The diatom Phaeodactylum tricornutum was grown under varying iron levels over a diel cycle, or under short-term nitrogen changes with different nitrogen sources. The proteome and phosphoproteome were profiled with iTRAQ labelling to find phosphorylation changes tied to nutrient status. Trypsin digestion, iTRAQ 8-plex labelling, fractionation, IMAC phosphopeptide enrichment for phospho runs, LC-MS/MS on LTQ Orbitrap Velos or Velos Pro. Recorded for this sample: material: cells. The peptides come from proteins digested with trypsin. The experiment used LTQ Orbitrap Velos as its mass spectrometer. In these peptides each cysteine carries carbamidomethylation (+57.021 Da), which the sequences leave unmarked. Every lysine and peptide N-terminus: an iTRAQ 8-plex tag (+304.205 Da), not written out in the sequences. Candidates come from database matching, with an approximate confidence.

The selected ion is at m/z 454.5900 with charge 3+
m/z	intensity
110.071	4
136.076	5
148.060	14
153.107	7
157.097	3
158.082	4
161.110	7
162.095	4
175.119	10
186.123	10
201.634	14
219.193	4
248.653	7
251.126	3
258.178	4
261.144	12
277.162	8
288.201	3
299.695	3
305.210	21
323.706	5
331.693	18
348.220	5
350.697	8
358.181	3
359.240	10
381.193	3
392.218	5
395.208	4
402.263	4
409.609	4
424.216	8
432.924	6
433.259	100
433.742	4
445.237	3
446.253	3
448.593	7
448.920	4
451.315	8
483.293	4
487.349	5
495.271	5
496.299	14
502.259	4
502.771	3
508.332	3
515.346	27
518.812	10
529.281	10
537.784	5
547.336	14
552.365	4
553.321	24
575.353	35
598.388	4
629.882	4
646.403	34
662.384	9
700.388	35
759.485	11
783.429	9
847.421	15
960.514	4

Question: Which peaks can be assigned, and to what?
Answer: immonium H at 110.071, y1 at 175.119, y4++ at 248.653, y5++ at 277.162, y2 at 288.201, intact tag at 305.210, y6++ at 350.697, y3 at 359.240, y7-CH4SO++ at 392.218, b1 at 402.263, y7++ at 424.216, parent-CH4SO+++ at 433.259, parent-H2O+++ at 448.593, parent-NH3+++ at 448.920, a2 at 487.349, y4 at 496.299, b2 at 515.346, b7++ at 537.784, y5 at 553.321, b3-CH4SO at 598.388, b3 at 662.384, y6 at 700.388, y7-CH4SO at 783.429, y7 at 847.421, y8 at 960.514

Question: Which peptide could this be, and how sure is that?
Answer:
- PIM(ox)FGHAIR [99%]

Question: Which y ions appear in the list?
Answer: y1, y2, y3, y4, y5, y6, y7 and y8.

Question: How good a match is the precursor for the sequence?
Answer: Error -8.1 ppm vs. calculated m/z 454.5937.

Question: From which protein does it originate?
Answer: Isocitrate dehydrogenase (NADP(+)) (PHATRDRAFT_45017, B7FVA8), residues 334 to 342.

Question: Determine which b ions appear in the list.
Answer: b1, b2, b3 and b7.